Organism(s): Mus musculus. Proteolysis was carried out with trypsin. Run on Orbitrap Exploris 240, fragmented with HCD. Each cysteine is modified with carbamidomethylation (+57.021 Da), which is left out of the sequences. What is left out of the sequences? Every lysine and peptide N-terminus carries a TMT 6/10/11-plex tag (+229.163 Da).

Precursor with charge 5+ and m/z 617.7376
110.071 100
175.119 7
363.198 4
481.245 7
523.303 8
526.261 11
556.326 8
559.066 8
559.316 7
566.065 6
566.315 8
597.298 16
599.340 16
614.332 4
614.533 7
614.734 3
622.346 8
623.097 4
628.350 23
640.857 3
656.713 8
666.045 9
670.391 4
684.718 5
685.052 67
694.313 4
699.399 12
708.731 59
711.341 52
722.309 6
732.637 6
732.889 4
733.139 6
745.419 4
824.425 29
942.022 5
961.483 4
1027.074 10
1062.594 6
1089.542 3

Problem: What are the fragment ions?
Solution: {"y1 +R": 175.119, "y3 +ST": 363.198, "y4 +Y": 526.261, "y5 +A": 597.298, "y6 +N": 711.341, "y7 +L": 824.425, "y8 +H": 961.483, "y8^2+": 481.245, "y10 +GA": 1089.542, "b10^3+": 523.303, "b11^3+ +V": 556.326, "b12^3+ +E": 599.340, "b13^2+ +S": 942.022, "b13^3+": 628.350, "b14^3+ +I": 666.045, "b15^2+ +G": 1027.074, "b15^3+": 685.052, "b16^2+ +A": 1062.594, "b16^3+": 708.731, "y6-NH3": 694.313, "prec-NH3^5+": 614.332, "immonium H": 110.071, "prec-NH3^5+ M+1": 614.533, "prec-NH3^5+ M+2": 614.734}

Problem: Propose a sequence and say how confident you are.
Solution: NRPGNALEKEVESIGAHLNAYSTR (firm)

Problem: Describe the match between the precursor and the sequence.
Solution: The calculated m/z is 617.7376, so the error is -0.1 ppm.